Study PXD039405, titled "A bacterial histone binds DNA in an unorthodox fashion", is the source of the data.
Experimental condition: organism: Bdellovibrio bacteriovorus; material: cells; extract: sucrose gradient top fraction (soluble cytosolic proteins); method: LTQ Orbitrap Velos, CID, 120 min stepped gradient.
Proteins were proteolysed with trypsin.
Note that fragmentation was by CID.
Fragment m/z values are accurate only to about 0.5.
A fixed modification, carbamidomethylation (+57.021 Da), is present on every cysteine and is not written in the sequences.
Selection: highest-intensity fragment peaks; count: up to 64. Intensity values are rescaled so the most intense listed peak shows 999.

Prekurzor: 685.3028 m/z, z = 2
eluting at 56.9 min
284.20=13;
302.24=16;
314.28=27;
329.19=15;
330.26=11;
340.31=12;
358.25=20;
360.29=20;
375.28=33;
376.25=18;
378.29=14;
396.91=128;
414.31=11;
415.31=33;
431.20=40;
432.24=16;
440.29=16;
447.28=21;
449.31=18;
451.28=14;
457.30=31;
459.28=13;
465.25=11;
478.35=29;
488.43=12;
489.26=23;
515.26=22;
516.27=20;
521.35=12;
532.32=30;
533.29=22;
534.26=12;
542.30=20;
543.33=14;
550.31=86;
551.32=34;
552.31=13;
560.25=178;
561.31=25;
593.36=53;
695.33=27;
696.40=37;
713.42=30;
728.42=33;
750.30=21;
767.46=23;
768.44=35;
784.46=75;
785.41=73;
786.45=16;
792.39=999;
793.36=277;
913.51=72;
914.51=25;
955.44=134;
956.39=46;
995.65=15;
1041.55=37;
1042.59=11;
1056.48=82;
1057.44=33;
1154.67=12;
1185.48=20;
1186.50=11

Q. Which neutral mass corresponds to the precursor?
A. With 1.00728 as the proton mass, (m/z − 1.00728) × 2 = 1368.591 Da.

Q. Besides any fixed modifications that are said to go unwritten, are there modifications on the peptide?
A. Yes. Reportable: oxidation on M9.

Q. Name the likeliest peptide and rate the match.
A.
- LAETYPDEM(ox)ER | 0.99

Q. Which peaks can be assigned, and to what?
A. 314.28 is b3 | 396.91 is y6^2 | 415.31 is b4 | 478.35 is y7^2 | 550.31 is a5 | 560.25 is b5-H2O | 561.31 is b5-H2O isotope | 593.36 is y9^2 | 695.33 is y5 | 792.39 is y6 | 793.36 is y6 isotope | 955.44 is y7 | 956.39 is y7 isotope | 1056.48 is y8 | 1057.44 is y8 isotope | 1185.48 is y9 | 1186.50 is y9 isotope

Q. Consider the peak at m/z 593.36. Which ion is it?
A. Identity of m/z 593.36: y9^2 - the last 9 residues (ETYPDEMER), charge 2+.

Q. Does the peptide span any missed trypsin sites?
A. No missed cleavages.

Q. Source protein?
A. N-acetyltransferase domain-containing protein (B9G79_17290, A0A1Z3NCL4, Bdellovibrio bacteriovorus), residues 24 to 34.